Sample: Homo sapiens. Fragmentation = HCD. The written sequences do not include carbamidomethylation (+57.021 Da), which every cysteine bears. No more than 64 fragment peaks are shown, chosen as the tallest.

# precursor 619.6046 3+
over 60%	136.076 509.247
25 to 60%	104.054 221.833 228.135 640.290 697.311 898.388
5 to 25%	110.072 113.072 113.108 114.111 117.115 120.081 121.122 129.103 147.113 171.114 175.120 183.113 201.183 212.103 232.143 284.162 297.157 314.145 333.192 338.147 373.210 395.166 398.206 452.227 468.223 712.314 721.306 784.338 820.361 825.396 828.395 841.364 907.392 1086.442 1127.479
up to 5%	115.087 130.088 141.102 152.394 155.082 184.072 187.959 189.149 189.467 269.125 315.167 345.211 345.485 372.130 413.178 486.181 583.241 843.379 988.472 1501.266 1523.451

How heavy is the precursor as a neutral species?
1855.792 Da, where the mass equals 3 times (m/z − 1.00728).

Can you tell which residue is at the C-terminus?
Arginine, R.

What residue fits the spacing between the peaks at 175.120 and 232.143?
Taking the difference yields 57.023, in agreement with glycine (G), residue mass 57.021.

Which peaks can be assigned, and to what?
- 175.120: y1 +R
- 232.143: y2 +G
- 452.227: y4 +GY
- 509.247: y5 +G
- 640.290: y6 +M
- 697.311: y7 +G
- 784.338: y8 +S
- 841.364: y9 +G
- 898.388: y10 +G
- 1086.442: y12 +GM
- 721.306: y17++
- 228.135: b2 +LN
- 315.167: b3 +S
- 828.395: b10
- 297.157: b3-H2O
- 398.206: b4-H2O
- 155.082: internal PG
- 212.103: internal PGG
- 269.125: internal PGGG
- 413.178: internal PGGGSG
- 104.054: immonium M
- 136.076: immonium Y

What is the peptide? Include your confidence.
1) LNSTPGGGSGMGGSGMGGYGR (high)

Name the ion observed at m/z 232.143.
At m/z 232.143: y2, corresponding to the last 2 residues (GR), charge 1+.

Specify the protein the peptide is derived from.
Heterogeneous nuclear ribonucleoprotein H3 (HNRNPH3, P31942), residues 267 to 287.